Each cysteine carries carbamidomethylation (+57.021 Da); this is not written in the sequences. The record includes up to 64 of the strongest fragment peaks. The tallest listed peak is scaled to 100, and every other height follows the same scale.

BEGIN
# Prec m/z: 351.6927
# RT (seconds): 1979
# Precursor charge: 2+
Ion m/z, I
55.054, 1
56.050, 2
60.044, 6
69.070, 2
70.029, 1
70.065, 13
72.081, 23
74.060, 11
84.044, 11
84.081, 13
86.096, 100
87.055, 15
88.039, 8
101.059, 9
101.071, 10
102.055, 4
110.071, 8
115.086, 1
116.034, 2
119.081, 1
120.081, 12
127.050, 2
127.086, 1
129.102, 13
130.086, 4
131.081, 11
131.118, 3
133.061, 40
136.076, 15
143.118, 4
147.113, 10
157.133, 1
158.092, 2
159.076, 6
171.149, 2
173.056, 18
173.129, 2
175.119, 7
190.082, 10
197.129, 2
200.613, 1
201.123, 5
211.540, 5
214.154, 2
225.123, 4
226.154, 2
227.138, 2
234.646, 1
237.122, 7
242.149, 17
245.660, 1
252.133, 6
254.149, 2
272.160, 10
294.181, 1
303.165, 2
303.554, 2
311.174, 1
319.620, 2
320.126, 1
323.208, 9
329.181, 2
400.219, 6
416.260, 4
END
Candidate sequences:
  SAIQLGN (0.90)
Modified residues: none; Protein match: Decorin (DCN, P07585); Residues: 351-357; Cleavage: one end was not made by the enzyme
Marked peaks: 133.061 -> y1, 190.082 -> y2, 303.165 -> y3, 159.076 -> b2, 272.160 -> b3, 400.219 -> b4, 116.034 -> y1-NH3, 173.056 -> y2-NH3, 254.149 -> b3-H2O, 60.044 -> a1, 131.081 -> a2, 214.154 -> IQ-CO internal, 242.149 -> IQ internal, 84.044 -> immonium Q-NH3, 86.096 -> immonium L/I, 87.055 -> immonium N, 101.071 -> immonium Q

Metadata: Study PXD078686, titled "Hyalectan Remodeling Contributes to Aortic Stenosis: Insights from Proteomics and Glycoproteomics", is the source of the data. organism=Homo sapiens. Protease for the digest: trypsin. Acquired on Q Exactive HF with HCD.